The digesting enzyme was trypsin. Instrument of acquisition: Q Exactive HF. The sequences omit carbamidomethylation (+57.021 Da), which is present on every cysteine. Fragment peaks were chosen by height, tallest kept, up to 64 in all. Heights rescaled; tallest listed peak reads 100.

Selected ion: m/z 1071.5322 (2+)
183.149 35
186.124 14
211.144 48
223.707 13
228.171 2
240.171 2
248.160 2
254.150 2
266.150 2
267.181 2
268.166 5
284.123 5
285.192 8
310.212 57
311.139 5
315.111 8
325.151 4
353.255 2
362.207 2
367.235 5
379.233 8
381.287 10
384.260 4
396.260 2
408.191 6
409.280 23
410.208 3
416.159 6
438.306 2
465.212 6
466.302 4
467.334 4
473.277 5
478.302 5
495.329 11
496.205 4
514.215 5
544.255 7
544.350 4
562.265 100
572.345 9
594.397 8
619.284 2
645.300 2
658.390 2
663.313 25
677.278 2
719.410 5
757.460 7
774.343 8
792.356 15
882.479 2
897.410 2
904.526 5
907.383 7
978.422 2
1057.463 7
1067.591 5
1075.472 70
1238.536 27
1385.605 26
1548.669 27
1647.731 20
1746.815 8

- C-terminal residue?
  K, that is, lysine.

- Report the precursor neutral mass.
  It comes to 2141.050 Da, via (m/z − 1.00728) × 2.

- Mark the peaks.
  183.149 int. PI-CO, 186.124 b2+, 211.144 int. PI, 248.160 y2+, 266.150 b3-NH3+, 284.123 int. PAD, 310.212 int. PIV, 311.139 int. YF, 315.111 int. PGC, 362.207 int. VVY, 379.233 b4-NH3+, 396.260 b4+, 408.191 y3+, 409.280 int. PIVV, 410.208 int. VYF, 416.159 int. TPGC, 438.306 int. KPIV, 465.212 y4+, 467.334 a5+, 478.302 b5-NH3+, 495.329 b5+, 514.215 int. PADET, 544.255 y5-H2O+, 562.265 y5+, 572.345 int. PIVVY, 594.397 b6+, 645.300 y6-H2O+, 663.313 y6+, 719.410 int. PIVVYF, 757.460 b7+, 774.343 y7-H2O+, 792.356 y7+, 904.526 b8+, 907.383 y8+, 978.422 y9+, 1057.463 y10-H2O+, 1067.591 b9+, 1075.472 y10+, 1238.536 y11+, 1385.605 y12+, 1548.669 y13+, 1647.731 y14+, 1746.815 y15+

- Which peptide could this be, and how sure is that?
  GKPIVVYFYPADETPGCTK
Est. probability: 0.99

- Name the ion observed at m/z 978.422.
  m/z 978.422 is identified as y9+, representing the last 9 residues (ADETPGCTK), charge 1+.

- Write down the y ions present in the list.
  y2, y3, y4, y5, y6, y7, y8, y9, y10, y11, y12, y13, y14 and y15.

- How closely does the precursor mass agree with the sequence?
  The theoretical value, m/z 1071.5324, yields a relative error of -0.2 ppm.